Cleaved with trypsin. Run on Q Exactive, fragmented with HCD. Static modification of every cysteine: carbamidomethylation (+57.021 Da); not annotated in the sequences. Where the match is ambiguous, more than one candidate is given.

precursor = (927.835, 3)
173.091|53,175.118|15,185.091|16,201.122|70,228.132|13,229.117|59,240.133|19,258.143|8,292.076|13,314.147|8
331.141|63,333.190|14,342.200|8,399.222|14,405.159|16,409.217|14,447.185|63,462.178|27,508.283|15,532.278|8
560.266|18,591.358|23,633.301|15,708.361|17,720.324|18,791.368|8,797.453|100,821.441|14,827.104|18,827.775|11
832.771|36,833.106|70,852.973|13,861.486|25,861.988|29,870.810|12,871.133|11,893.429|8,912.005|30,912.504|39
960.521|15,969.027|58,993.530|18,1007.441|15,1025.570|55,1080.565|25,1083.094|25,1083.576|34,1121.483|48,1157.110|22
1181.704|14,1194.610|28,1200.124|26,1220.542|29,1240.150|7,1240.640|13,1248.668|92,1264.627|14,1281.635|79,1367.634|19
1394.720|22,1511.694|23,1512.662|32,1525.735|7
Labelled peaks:
175.118	y1
1181.704	y11
591.358	y11(2+)
797.453	y15(2+)
861.486	y16(2+)
912.005	y17(2+)
969.027	y18(2+)
1025.570	y19(2+)
1083.094	y20(2+)
1200.124	y22(2+)
1248.668	y23(2+)
832.771	y23(3+)
173.091	b2
852.973	y16-NH3(2+)
960.521	y18-NH3(2+)
1240.150	y23-NH3(2+)
447.185	int PSFD
560.266	int PSFDI
833.106	y23(3+)+i
861.988	y16(2+)+i
912.504	y17(2+)+i
Proposed sequence: TAIPSFDINTQPISDAATIVRPANLR
ID confidence: 90%
Modified residues: none; Formula: C122H201N35O39; Monoisotopic mass: 2780.4821 Da; Explained intensity: 46%; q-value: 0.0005
Probable co-eluting peptide: AVCMISNSTAIAEVFSR, 2+, precursor 928.46. Ions: b3 331.141, y3 409.217, b4 462.178, y4 508.283, y6 708.361, y9 993.530, y10 1080.565, y11 1194.610, y12 1281.635, y13 1394.720